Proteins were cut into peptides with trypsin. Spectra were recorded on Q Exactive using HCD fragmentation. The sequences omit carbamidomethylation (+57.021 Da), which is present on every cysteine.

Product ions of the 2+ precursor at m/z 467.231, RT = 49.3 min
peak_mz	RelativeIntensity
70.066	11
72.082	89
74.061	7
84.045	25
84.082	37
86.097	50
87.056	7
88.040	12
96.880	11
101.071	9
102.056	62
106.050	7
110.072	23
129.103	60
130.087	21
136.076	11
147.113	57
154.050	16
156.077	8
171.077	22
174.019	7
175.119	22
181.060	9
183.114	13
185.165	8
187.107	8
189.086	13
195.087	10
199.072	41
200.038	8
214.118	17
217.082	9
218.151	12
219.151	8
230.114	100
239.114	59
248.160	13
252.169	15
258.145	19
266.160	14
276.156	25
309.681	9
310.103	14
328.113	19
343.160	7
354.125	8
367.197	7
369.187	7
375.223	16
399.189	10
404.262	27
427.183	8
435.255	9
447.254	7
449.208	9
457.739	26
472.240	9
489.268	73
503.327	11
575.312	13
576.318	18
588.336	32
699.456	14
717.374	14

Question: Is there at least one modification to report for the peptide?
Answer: None.

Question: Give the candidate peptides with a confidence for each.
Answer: ESEVNVEK
ID confidence: firm

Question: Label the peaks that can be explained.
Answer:
mz,ion
147.113,y1 +K
276.156,y2 +E
375.223,y3 +V
489.268,y4 +N
588.336,y5 +V
717.374,y6 +E
217.082,b2 +ES
129.103,y1-H2O
130.087,y1-NH3
258.145,y2-H2O
472.240,y4-NH3
199.072,b2-H2O
328.113,b3-H2O
427.183,b4-H2O
102.056,a1
189.086,a2
343.160,EVN internal
72.082,immonium V
84.045,immonium E-H2O
84.082,immonium K-NH3
87.056,immonium N

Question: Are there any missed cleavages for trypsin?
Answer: Zero.

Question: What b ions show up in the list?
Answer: b2.

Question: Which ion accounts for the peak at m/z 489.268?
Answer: The ion y4 accounts for m/z 489.268: the last 4 residues (NVEK), charge 1+.

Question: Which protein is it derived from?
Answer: Origin recognition complex subunit 3 (ORC3, P54790), residues 49 to 56.